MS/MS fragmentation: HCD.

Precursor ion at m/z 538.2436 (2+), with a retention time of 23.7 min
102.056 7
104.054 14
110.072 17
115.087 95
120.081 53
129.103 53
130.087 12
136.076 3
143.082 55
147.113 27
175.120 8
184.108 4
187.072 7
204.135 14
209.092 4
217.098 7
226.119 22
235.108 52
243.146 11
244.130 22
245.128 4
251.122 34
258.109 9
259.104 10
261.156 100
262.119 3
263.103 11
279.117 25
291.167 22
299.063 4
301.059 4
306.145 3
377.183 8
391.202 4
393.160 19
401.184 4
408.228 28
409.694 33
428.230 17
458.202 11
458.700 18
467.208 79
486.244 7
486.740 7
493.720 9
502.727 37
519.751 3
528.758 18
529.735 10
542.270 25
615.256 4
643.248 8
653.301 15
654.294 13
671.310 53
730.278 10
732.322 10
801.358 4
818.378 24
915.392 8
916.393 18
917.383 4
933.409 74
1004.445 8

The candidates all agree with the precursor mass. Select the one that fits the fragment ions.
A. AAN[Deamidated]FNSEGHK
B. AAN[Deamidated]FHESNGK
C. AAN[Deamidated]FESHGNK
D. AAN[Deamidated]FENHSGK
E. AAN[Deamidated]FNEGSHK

D, namely AAN[Deamidated]FENHSGK.

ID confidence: 0.99
Peak assignments:
E immonium 102.056
H immonium 110.072
a2 115.087
F immonium 120.081
y1-H2O 129.103
y1-NH3 130.087
b2 143.082
y1 147.113
int(AN[Deamidated]) 187.072
y2 204.135
int(N[Deamidated]F-CO) 235.108
b3 258.109
int(N[Deamidated]F) 263.103
y3 291.167
y7-NH3 2+ 401.184
y7 2+ 409.694
y4 428.230
y8-H2O 2+ 458.202
y8 2+ 467.208
y9-H2O 2+ 493.720
y9 2+ 502.727
parent-NH3 2+ 529.735
y5 542.270
y6-H2O 653.301
y6 671.310
y7-NH3 801.358
y7 818.378
y8-H2O 915.392
y8 933.409
y9 1004.445